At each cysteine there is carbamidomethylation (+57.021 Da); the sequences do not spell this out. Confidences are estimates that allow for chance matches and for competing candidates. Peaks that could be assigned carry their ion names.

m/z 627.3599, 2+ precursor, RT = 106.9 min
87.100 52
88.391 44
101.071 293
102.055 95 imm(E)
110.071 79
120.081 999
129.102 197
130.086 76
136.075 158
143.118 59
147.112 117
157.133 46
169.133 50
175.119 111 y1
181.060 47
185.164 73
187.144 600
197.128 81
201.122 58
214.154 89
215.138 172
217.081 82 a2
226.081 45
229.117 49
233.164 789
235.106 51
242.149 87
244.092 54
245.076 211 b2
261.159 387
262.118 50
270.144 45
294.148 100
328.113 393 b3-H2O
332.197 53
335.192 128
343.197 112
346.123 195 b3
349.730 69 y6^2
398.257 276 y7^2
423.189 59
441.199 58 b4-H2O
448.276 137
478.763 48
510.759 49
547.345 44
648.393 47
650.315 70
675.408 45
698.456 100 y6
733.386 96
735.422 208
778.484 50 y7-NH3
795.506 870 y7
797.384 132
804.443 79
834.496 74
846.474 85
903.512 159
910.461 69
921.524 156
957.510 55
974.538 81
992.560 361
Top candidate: DETIPPVTILR (strong)
Mods: none
Elemental formula: C56H96N14O18
Share of listed intensity explained: 26%
Bonds covered: 5 of 10
From protein: Acyl-coenzyme A thioesterase 1 (Acot1, O55137)
Further peaks fit a co-eluting peptide: FLASVSTVLTSK (2+), giving y1 147.112, b2 261.159, b3 332.197, y3 335.192, y4 448.276, y5 547.345, y6 648.393, y7 735.422, y8 834.496, y9 921.524, y10 992.560

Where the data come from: Species of origin: Mus musculus. The study asks how loss of the adaptor protein GRB2 in microglia affects brain development and cerebrospinal fluid homeostasis. Whole brains from control (Grb2 fl/fl) mice and hydrocephalic mice with microglia-specific Grb2 deletion (Cx3cr1-Cre Grb2 fl/fl) were compared by label-free proteomics. The peptides come from proteins digested with trypsin. The spectra come from Q Exactive Plus, and fragmentation was by HCD.